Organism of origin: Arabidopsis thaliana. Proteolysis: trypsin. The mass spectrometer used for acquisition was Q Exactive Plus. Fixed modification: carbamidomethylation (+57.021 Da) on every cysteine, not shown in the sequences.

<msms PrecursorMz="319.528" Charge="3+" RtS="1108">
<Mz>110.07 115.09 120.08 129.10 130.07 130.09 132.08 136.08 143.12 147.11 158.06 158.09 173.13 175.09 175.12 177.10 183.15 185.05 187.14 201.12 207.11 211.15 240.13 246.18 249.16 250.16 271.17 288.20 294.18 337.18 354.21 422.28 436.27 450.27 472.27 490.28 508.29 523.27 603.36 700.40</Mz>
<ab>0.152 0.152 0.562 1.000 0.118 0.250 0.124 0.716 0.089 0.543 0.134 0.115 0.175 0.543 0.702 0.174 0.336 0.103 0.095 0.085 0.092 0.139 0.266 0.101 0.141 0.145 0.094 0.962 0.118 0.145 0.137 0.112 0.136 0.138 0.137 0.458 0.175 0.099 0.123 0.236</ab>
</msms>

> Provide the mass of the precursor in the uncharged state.
Mass (neutral) 955.562 Da, computed as (m/z − 1.00728) × 3.

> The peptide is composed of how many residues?
7 residues.

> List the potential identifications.
#1 QKPIW[Oxidation]LR (prob. 0.90)

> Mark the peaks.
120.08: b2-H2O++
158.09: y1-NH3
175.12: y1
240.13: b2-NH3
271.17: y2-NH3
288.20: y2
337.18: b3-NH3
354.21: b3
450.27: b4-NH3
472.27: y3-H2O
490.28: y3
603.36: y4
700.40: y5